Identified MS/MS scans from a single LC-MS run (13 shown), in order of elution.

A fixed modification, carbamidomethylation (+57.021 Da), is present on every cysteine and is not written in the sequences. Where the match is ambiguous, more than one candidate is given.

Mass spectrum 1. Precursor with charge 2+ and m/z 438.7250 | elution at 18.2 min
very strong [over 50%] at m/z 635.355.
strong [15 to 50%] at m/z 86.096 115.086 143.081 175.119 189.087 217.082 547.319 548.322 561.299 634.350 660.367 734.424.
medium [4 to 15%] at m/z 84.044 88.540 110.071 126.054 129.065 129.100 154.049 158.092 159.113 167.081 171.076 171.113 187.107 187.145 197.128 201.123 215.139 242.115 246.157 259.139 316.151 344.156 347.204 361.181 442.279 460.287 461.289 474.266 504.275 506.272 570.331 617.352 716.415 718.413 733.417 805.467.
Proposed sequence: SEVSIADR - very high, 99%
Annotation: y1 175.119, y3 361.181, y4 474.266, y5 561.299, y6 660.367, b2 217.082, b3 316.151, y1-NH3 158.092, y3-NH3 344.156, a2 189.087, imm E-H2O 84.044, imm L/I 86.096
Another precursor seems to contribute: AAVSSLATR (2+), giving b2 143.081, y3 347.204, y4 460.287, y5 547.319, y6 634.350, y7 733.417

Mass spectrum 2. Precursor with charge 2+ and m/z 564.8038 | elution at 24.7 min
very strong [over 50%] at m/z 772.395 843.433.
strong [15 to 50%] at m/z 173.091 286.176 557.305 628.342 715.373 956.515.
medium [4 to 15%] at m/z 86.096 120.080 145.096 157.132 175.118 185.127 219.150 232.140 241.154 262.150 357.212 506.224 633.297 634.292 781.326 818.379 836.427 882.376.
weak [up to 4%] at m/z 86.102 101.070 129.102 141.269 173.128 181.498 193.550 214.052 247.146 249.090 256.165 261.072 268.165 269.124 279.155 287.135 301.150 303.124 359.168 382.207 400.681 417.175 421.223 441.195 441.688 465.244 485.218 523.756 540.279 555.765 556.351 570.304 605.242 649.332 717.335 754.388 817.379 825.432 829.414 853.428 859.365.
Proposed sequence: TALAGSAPVEGR - very high, 99%
Annotation: y1 175.118, y2 232.140, y5 557.305, y6 628.342, y7 715.373, y8 772.395, y9 843.433, y10 956.515, b2 173.091, b3 286.176, b4 357.212, y5-NH3 540.279, y8-H2O 754.388, b3-H2O 268.165, a2 145.096, internal-AL-CO 157.132, internal-AL 185.127, internal-ALA 256.165, internal-AGSA 287.135, imm L/I 86.096

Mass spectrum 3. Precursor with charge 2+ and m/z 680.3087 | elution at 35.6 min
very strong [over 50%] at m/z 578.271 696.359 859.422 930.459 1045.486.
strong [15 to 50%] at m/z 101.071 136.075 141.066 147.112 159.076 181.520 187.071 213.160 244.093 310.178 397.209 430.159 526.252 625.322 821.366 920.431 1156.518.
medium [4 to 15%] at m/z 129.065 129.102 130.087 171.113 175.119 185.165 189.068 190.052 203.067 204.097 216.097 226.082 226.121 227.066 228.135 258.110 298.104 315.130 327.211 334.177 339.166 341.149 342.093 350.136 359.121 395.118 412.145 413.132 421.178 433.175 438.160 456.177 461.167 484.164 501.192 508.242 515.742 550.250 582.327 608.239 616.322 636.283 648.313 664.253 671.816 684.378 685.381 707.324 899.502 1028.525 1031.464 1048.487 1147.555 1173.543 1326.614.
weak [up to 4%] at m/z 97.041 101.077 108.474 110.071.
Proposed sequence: ADQDAYAVESYK - very high, 99%
Annotation: y1 147.112, y2 310.178, y3 397.209, y4 526.252, y5 625.322, y6 696.359, y7 859.422, y8 930.459, y9 1045.486, y10 1173.543, b2 187.071, b3 315.130, b4 430.159, b5 501.192, b6 664.253, y1-H2O 129.102, y1-NH3 130.087, y4-H2O 508.242, y10-NH3 1156.518, y10-H2O++ 578.271, y11-NH3++ 636.283, b3-NH3 298.104, b4-H2O 412.145, b4-NH3 413.132, b5-NH3 484.164, a2 159.076, internal-AV 171.113, internal-DQ-CO 216.097, internal-DQ 244.093, internal-YAV 334.177, internal-DAY 350.136, internal-DQD 359.121, imm Q 101.071, imm Y 136.075

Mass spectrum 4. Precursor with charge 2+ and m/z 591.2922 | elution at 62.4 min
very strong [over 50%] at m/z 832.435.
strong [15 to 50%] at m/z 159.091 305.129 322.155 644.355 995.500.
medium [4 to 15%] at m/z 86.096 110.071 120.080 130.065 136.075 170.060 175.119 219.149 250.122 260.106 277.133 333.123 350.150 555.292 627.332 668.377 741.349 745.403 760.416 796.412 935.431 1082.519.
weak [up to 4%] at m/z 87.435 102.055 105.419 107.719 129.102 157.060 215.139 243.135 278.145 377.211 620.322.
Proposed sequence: WYSTPMQLR - very high, 99%
Annotation: y1 175.119, y5 644.355, y6 745.403, y7 832.435, y8 995.500, b2 350.150, y5-NH3 627.332, a2 322.155, internal-MQ 260.106, imm L/I 86.096, imm Y 136.075, imm W 159.091

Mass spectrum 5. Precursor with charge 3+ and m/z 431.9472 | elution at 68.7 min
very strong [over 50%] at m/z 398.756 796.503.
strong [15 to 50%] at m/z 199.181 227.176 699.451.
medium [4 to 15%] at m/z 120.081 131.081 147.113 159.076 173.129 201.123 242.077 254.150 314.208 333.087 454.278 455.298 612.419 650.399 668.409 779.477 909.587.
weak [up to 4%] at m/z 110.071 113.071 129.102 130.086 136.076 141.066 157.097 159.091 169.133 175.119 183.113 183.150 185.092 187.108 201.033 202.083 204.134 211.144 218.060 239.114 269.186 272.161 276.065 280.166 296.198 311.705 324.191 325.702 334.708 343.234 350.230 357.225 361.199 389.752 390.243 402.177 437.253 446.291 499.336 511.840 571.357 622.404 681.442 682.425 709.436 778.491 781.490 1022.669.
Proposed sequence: ASLLLPSLRPVK - very high, 99%
Annotation: y1 147.113, y3 343.234, y4 499.336, y5 612.419, y6 699.451, y6++ 350.230, y7 796.503, y7++ 398.756, y8 909.587, y8++ 455.298, y9 1022.669, y9++ 511.840, b2 159.076, b3 272.161, y1-H2O 129.102, y1-NH3 130.086, y6-H2O 681.442, y7-H2O 778.491, y7-NH3 779.477, y7-H2O++ 389.752, y7-NH3++ 390.243, y8-H2O++ 446.291, b2-H2O 141.066, b3-H2O 254.150, a2 131.081, internal-PS-CO 157.097, internal-SL-CO 173.129, internal-SL-H2O 183.113, internal-LP-CO 183.150, internal-PS 185.092, internal-LL-CO 199.181, internal-SL 201.123, internal-LP 211.144, internal-LL 227.176, internal-SLL-H2O 296.198, internal-SLL 314.208, internal-SLR 357.225, internal-PSLR 454.278, internal-PSLRPV 650.399

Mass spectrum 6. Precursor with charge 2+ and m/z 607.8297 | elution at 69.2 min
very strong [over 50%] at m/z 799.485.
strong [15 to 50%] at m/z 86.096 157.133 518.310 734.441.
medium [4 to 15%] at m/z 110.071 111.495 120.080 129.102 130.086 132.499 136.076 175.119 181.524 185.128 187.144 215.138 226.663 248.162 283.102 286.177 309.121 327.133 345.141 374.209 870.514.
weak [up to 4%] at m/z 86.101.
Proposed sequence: ETNAPALPFVR - high, 90%
Annotation: y1 175.119, y4 518.310, y7 799.485, y8 870.514, b3 345.141, b3-H2O 327.133, internal-AL-CO 157.133, internal-AL 185.128, imm L/I 86.096, imm F 120.080

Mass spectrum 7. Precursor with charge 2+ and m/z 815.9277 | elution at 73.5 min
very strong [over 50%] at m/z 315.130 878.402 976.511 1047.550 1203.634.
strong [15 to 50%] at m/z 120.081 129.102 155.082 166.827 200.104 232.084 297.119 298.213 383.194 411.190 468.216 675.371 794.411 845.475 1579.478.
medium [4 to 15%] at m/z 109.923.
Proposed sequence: QADIGVAMGIAGTEVAK - high, 90%
Annotation: y7 675.371, y9 845.475, y10 976.511, y11 1047.550, y13 1203.634, b2 200.104, b3 315.130, y1-H2O 129.102, b3-H2O 297.119, b4-NH3 411.190, b5-NH3 468.216

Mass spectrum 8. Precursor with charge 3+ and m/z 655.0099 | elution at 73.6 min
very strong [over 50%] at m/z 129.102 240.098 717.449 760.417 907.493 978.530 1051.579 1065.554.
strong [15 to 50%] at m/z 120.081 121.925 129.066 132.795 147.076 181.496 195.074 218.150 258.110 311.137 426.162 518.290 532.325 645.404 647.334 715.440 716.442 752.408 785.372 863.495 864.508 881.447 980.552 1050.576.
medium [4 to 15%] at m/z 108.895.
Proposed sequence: GKNDLQELSAFLEENKK - high, 90%
Annotation: y4 518.290, y5 647.334, y6 760.417, y7 907.493, y8 978.530, y9 1065.554, b7 785.372, y1-H2O 129.102, b8-NH3 881.447, imm F 120.081

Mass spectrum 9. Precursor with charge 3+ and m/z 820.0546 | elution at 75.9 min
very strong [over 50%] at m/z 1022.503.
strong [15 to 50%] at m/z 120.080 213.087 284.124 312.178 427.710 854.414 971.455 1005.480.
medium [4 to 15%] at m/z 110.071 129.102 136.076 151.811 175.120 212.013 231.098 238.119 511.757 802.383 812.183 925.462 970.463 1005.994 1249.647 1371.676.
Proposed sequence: ETAFSSALDSAENLPAPGSSVDHR - high, 90%
Annotation: y1 175.120, y2 312.178, y8 854.414, y8++ 427.710, y9 925.462, y10 1022.503, y10++ 511.757, y20++ 1005.480, b2 231.098, b2-H2O 213.087, b3-H2O 284.124, imm H 110.071, imm F 120.080

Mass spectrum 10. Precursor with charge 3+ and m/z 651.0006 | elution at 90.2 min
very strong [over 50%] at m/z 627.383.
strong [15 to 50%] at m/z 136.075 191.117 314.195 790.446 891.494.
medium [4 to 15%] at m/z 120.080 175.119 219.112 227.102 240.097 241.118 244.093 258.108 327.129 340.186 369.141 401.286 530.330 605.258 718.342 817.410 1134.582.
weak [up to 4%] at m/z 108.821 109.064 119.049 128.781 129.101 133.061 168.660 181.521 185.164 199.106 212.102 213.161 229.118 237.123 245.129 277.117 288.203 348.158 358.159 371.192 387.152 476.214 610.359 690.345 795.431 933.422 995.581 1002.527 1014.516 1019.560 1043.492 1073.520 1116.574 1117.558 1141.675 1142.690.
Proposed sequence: AFEQELVDQTYPEILR - very high, 99%
Annotation: y1 175.119, y2 288.203, y3 401.286, y4 530.330, y5 627.383, y5++ 314.195, y6 790.446, y7 891.494, y8 1019.560, y9 1134.582, b2 219.112, b3 348.158, b4 476.214, b5 605.258, b6 718.342, b7 817.410, y5-NH3 610.359, y8-NH3 1002.527, y9-H2O 1116.574, y9-NH3 1117.558, a2 191.117, a6 690.345, internal-LV-CO 185.164, internal-LV 213.161, internal-PE 227.102, internal-EQ-H2O 240.097, internal-DQ 244.093, internal-EQ 258.108, internal-FE 277.117, internal-PEI 340.186, internal-EQE-H2O 369.141, internal-QEL 371.192, internal-EQE 387.152, imm F 120.080, imm Y 136.075

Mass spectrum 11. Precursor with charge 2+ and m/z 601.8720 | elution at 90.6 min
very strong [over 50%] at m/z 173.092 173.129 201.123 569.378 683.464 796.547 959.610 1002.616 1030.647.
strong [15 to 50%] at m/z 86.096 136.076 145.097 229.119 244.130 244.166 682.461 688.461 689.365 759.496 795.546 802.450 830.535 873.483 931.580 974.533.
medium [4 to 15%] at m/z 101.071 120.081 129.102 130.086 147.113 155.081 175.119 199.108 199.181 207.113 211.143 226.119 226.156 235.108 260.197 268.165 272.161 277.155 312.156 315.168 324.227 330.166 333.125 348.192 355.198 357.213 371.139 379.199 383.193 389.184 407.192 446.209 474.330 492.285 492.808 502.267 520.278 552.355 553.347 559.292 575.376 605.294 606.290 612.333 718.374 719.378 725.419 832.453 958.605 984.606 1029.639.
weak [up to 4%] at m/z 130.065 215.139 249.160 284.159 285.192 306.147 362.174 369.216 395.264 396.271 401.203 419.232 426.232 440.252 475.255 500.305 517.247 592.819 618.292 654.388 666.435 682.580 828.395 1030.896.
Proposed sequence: SIATAALTTLLK - very high, 99%
Annotation: y1 147.113, y2 260.197, y4 474.330, y5 575.376, y6 688.461, y7 759.496, y8 830.535, y9 931.580, y10 1002.616, b2 201.123, b3 272.161, y1-H2O 129.102, y1-NH3 130.086, y10-H2O 984.606, y10-H2O++ 492.808, b4-H2O 355.198, b5-H2O 426.232, a2 173.129, a3 244.166, internal-ATA-H2O 226.119, internal-ATA 244.130, internal-ATAA 315.168, internal-IATA 357.213, imm L/I 86.096

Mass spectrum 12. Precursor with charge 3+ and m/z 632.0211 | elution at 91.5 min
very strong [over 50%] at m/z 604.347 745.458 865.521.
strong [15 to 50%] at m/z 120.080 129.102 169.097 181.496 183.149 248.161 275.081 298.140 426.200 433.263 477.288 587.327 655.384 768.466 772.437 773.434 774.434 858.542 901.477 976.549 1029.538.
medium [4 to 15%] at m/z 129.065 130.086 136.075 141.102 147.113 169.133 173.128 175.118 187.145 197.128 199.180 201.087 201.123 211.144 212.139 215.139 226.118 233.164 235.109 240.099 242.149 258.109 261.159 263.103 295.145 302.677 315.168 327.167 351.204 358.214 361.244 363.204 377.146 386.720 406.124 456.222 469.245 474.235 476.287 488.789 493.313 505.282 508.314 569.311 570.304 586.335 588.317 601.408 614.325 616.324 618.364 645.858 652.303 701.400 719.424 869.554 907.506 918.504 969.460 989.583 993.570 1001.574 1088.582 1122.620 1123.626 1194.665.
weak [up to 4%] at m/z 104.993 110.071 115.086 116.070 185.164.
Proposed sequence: KSFLQPAEQPLFFLTK - very high, 99%
Annotation: y1 147.113, y2 248.161, y3 361.244, y4 508.314, y5 655.384, y6 768.466, y7 865.521, y7++ 433.263, y8 993.570, y9 1122.620, y11++ 645.858, b3 363.204, b4 476.287, b5 604.347, b5++ 302.677, b6 701.400, b6++ 351.204, b7 772.437, b7++ 386.720, b8 901.477, b9 1029.538, y1-H2O 129.102, y1-NH3 130.086, y2-NH3++ 116.070, y8-NH3 976.549, b5-H2O 586.335, internal-PA-CO 141.102, internal-PA 169.097, internal-PL-CO 183.149, internal-LT-CO 187.145, internal-LT-H2O 197.128, internal-AE 201.087, internal-PL 211.144, internal-LT 215.139, internal-QP 226.118, internal-FL-CO 233.164, internal-SF 235.109, internal-EQ-H2O 240.099, internal-LQ 242.149, internal-EQ 258.109, internal-FL 261.159, internal-FF 295.145, internal-PAE 298.140, internal-PLF 358.214, internal-QPAE 426.200, internal-PLFF 505.282, internal-PLFFL 618.364, imm F 120.080

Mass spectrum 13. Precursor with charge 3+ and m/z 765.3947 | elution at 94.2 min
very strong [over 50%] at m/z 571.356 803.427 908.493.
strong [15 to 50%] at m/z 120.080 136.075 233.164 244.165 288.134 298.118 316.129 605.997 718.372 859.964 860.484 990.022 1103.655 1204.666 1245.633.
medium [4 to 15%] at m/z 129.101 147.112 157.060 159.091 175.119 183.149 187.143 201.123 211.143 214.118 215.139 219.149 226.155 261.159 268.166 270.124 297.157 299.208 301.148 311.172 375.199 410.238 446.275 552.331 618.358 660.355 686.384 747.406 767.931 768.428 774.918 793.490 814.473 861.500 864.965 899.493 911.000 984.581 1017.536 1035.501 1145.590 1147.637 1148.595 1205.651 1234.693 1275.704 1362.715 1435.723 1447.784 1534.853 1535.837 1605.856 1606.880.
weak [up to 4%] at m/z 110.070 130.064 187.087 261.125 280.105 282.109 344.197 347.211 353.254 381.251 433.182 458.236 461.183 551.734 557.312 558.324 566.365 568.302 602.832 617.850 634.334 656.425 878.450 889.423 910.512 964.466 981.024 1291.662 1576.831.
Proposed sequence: EWYPLGLCAGYGLKDPVLSR - very high, 99%
Annotation: y1 175.119, y5 571.356, y6 686.384, y7 814.473, y9 984.581, y10 1147.637, y11 1204.666, y11++ 602.832, y12 1275.704, y13 1435.723, y13++ 718.372, y14++ 774.918, y15 1605.856, y15++ 803.427, y16++ 859.964, y17++ 908.493, y17+++ 605.997, y18++ 990.022, y18+++ 660.355, b2 316.129, y17-H2O++ 899.493, y18-H2O++ 981.024, b2-H2O 298.118, b3-H2O 461.183, a2 288.134, internal-PL-CO 183.149, internal-LS 201.123, internal-PL 211.143, internal-YP 261.125, internal-PLG 268.166, internal-GLK 299.208, internal-PLGL 381.251, imm Y 136.075, imm W 159.091

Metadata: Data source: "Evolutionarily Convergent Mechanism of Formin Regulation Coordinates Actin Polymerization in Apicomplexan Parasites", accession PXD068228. The biological source of the sample is Toxoplasma gondii ME49. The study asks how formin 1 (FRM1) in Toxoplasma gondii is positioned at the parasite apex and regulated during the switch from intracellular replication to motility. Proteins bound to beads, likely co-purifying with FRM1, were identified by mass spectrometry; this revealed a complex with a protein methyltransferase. The sample: strain: ME49; extract: in-gel tryptic digest. The sample was digested using trypsin. What were the spectra measured on? Orbitrap Eclipse.